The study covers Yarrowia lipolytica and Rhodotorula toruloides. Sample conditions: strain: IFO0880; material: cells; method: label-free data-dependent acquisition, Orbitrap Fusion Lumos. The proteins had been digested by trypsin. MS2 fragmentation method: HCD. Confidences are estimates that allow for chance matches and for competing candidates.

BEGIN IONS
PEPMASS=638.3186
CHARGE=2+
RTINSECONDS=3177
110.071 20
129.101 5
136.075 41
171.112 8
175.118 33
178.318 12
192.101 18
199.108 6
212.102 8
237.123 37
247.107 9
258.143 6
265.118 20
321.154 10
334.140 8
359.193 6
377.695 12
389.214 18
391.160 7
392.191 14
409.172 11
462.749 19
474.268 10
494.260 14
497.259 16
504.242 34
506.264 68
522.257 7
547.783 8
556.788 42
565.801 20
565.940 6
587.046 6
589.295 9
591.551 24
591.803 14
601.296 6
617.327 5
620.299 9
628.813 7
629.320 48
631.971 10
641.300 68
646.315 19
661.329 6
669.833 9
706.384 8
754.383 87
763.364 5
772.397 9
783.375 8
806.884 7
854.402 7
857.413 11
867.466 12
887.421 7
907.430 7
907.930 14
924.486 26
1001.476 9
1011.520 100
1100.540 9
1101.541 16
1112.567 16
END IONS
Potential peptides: {"YTSGIIHDVDR": "secure, 99%"}
PTMs: none; Elemental formula: C55H86N16O19; Precursor mass error: -2.2 ppm; Intensity explained: 72%; Measured neutral mass: 1274.623 Da; Order not fixed by the main ion series: V9-D10
Identified fragments: 110.071 -> imm(H), 136.075 -> imm(Y), 171.112 -> internal-GI, 175.118 -> y1, 237.123 -> a2, 247.107 -> b2-18, 258.143 -> internal-SGI, 265.118 -> b2, 321.154 -> y5(2+), 334.140 -> b3-18, 359.193 -> internal-TSGI, 377.695 -> y6(2+), 389.214 -> y3, 391.160 -> b4-18, 409.172 -> b4, 462.749 -> y8(2+), 494.260 -> a5, 497.259 -> y9-18(2+), 504.242 -> y4, 506.264 -> y9(2+), 522.257 -> b5, 547.783 -> y10-18(2+), 556.788 -> y10(2+), 617.327 -> b6-18, 629.320 -> precursor-18(2+), 641.300 -> y5, 754.383 -> y6, 772.397 -> b7, 867.466 -> y7, 887.421 -> b8, 924.486 -> y8, 1011.520 -> y9, 1112.567 -> y10